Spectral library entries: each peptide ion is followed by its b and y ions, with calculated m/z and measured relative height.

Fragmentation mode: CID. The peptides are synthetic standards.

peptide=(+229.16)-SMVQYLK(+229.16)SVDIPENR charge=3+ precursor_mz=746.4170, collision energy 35
289.162|120 "y2"; 317.202|30 "b1"; 372.188|10 "y6^2"; 418.204|20 "y3"; 448.243|40 "b2";
515.257|110 "y4"; 547.311|70 "b3"; 628.341|689 "y5"; 643.867|40 "y9^2"; 654.891|110 "b7^2";
675.370|60 "b4"; 698.407|80 "b8^2"; 700.409|40 "y10^2"; 781.941|40 "y11^2"; 805.455|999 "b10^2";
838.433|40 "b5"; 842.437|20 "y7"; 845.970|10 "y12^2"; 861.997|300 "b11^2"; 895.504|30 "y13^2";
910.523|30 "b12^2"; 929.469|60 "y8"; 951.517|30 "b6"; 961.024|40 "y14^2"; 975.045|310 "b13^2";
1032.066|110 "b14^2"

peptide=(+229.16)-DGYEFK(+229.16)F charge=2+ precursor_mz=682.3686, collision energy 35
345.197|370 "b1"; 402.219|110 "b2"; 523.344|220 "y2"; 565.282|240 "b3"; 599.829|999 "b6^2";
670.413|420 "y3"; 694.325|370 "b4"; 799.455|220 "y4"; 841.393|180 "b5"; 962.518|100 "y5";
1019.540|549 "y6"

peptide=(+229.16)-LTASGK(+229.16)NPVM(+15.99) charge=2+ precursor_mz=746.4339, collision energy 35
343.254|90 "b1"; 362.174|30 "y3"; 444.302|50 "b2"; 476.217|10 "y4"; 508.829|70 "b6^2";
515.339|60 "b3"; 565.850|340 "b7^2"; 602.371|60 "b4"; 614.377|110 "b8^2"; 659.393|20 "b5";
663.911|999 "b9^2"; 833.475|10 "y5"; 890.497|40 "y6"; 977.529|60 "y7"; 1016.650|40 "b6";
1048.566|40 "y8"; 1130.693|90 "b7"; 1149.614|90 "y9"; 1326.815|10 "b9"

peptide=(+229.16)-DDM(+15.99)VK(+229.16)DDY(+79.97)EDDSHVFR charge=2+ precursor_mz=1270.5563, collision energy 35
421.256|40 "y3"; 460.224|250 "b2"; 558.315|60 "y4"; 607.260|20 "b3"; 645.347|999 "y5";
706.328|30 "b4"; 760.374|689 "y6"; 875.401|130 "y7"; 948.387|10 "b11^2"; 967.430|20 "y13^2";
991.903|110 "b12^2"; 1004.443|40 "y8"; 1040.948|200 "y14^2"; 1060.432|30 "b13^2"; 1063.586|120 "b5";
1098.461|350 "y15^2"; 1109.966|20 "b14^2"; 1178.613|589 "b6"; 1183.500|80 "b15^2"; 1247.473|400 "y9";
1293.640|410 "b7"; 1362.500|679 "y10"; 1477.527|120 "y11"; 1536.669|20 "b8"; 1665.712|60 "b9";
1780.739|230 "b10"; 1834.785|50 "y12"; 1895.766|290 "b11"; 1933.853|20 "y13"; 1982.798|70 "b12"

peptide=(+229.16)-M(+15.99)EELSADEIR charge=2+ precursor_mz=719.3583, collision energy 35
288.203|999 "y2"; 417.246|833 "y3"; 803.426|333 "y7"; 932.468|166 "y8"; 1021.471|666 "b7";
1061.511|166 "y9"; 1150.514|833 "b8"

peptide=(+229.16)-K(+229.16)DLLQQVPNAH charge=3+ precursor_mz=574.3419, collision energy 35
227.114|30 "y2"; 351.731|190 "b2^2"; 408.273|50 "b3^2"; 438.210|150 "y4"; 464.815|70 "b4^2";
528.845|90 "b5^2"; 537.278|40 "y5"; 592.874|360 "b6^2"; 642.408|999 "b7^2"; 690.934|10 "b8^2";
702.455|20 "b2"; 747.956|330 "b9^2"; 783.474|739 "b10^2"; 906.479|10 "y8"; 928.623|20 "b4";
1019.563|30 "y9"; 1056.682|10 "b5"; 1184.740|10 "b6"; 1283.809|40 "b7"

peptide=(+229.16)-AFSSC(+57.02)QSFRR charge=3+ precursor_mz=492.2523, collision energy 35
175.119|204 "y1"; 239.648|37 "y3^2"; 283.164|37 "y4^2"; 301.207|148 "b1"; 331.220|37 "y2";
347.193|74 "y5^2"; 427.208|92 "y6^2"; 448.276|296 "b2"; 470.725|296 "y7^2"; 478.288|240 "y3";
514.241|92 "y8^2"; 535.308|370 "b3"; 565.320|130 "y4"; 587.775|185 "y9^2"; 622.340|481 "b4";
650.819|999 "b9^2"; 693.379|37 "y5"; 782.370|148 "b5"; 853.410|19 "y6"; 910.429|37 "b6";
997.461|37 "b7"; 1144.529|37 "b8"

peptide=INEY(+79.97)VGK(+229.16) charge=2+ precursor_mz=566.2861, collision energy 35
228.134|110 "b2"; 357.177|120 "b3"; 376.276|180 "y1"; 433.297|999 "y2"; 452.723|450 "y5^2";
509.744|220 "y6^2"; 532.366|599 "y3"; 600.207|350 "b4"; 699.275|350 "b5"; 756.296|60 "b6";
775.395|310 "y4"; 904.438|140 "y5"

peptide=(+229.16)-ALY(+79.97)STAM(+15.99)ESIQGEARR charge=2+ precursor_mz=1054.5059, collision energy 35
301.207|50 "b1"; 402.257|220 "y3"; 414.291|160 "b2"; 523.273|170 "y9^2"; 531.300|30 "y4";
588.321|250 "y5"; 632.309|40 "y11^2"; 657.321|300 "b3"; 682.833|40 "y12^2"; 716.380|270 "y6";
726.349|130 "y13^2"; 744.353|130 "b4"; 829.464|240 "y7"; 845.401|140 "b5"; 904.406|260 "y15^2";
916.496|929 "y8"; 967.450|340 "b15^2"; 1045.538|999 "y9"; 1063.473|120 "b7"; 1192.574|519 "y10";
1263.611|180 "y11"; 1279.548|100 "b9"; 1364.659|70 "y12"; 1392.632|10 "b10"; 1451.691|140 "y13";
1520.691|180 "b11"; 1577.712|70 "b12"; 1694.720|40 "y14"; 1706.755|150 "b13"; 1777.792|110 "b14";
1807.804|10 "y15"; 1933.893|230 "b15"

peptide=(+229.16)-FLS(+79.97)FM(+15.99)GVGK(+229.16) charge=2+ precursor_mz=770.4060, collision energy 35
376.276|490 "y1"; 377.239|410 "b1"; 433.297|709 "y2"; 442.249|10 "y6^2"; 490.323|659 "b2";
525.748|40 "y7^2"; 532.366|140 "y3"; 582.290|120 "y8^2"; 589.387|589 "y4"; 657.321|150 "b3";
736.422|310 "y5"; 804.389|20 "b4"; 883.491|999 "y6"; 951.425|250 "b5"; 1008.446|110 "b6";
1050.489|190 "y7"; 1107.515|370 "b7"; 1163.573|80 "y8"; 1164.536|140 "b8"

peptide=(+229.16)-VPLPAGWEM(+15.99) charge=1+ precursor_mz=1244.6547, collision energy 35
426.291|20 "b2"; 481.175|10 "y3"; 538.197|20 "y4"; 539.375|280 "b3"; 609.234|10 "y5";
706.286|549 "y6"; 707.465|160 "b5"; 764.487|80 "b6"; 819.371|20 "y7"; 916.423|999 "y8";
950.566|210 "b7"; 1079.609|509 "b8"